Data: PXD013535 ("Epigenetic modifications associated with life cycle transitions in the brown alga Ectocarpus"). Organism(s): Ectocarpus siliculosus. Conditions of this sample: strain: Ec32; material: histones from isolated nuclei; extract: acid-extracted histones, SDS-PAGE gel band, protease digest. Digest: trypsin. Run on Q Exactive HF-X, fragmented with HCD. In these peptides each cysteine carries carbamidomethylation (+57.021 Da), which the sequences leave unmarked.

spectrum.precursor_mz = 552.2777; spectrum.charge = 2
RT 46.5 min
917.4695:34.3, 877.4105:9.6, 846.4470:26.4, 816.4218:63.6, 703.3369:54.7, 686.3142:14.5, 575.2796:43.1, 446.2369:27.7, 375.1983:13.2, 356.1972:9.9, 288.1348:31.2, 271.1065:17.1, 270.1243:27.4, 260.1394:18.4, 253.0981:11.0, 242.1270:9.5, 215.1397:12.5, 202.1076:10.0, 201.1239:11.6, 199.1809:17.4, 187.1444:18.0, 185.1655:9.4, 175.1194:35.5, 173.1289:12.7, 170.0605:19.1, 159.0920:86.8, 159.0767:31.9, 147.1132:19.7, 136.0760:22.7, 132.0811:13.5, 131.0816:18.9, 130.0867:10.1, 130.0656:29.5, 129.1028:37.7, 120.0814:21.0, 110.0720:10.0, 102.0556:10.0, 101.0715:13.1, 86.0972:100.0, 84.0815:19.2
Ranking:
1. WTIQEAAER | very high
Mods: none; Elemental formula: C48H74N14O16; Theoretical neutral mass: 1102.5407 Da; Mass error: +0.1 ppm; Matched intensity: 60%; Bonds covered: 7 of 8; Source protein: 6-phosphogluconate dehydrogenase, decarboxylating (Esi_0159_0020, D7FLC9); Location: 277-285; Taxon: Ectocarpus siliculosus
Interpreted peaks: 86.0972 [imm L/I]; 101.0715 [imm Q]; 102.0556 [imm E]; 159.0920 [imm W]; 175.1194 [y1]; 187.1444 [TI-28 internal]; 215.1397 [TI internal]; 260.1394 [a2]; 270.1243 [b2-18]; 288.1348 [b2]; 375.1983 [y3]; 446.2369 [y4]; 575.2796 [y5]; 686.3142 [y6-17]; 703.3369 [y6]; 816.4218 [y7]; 917.4695 [y8]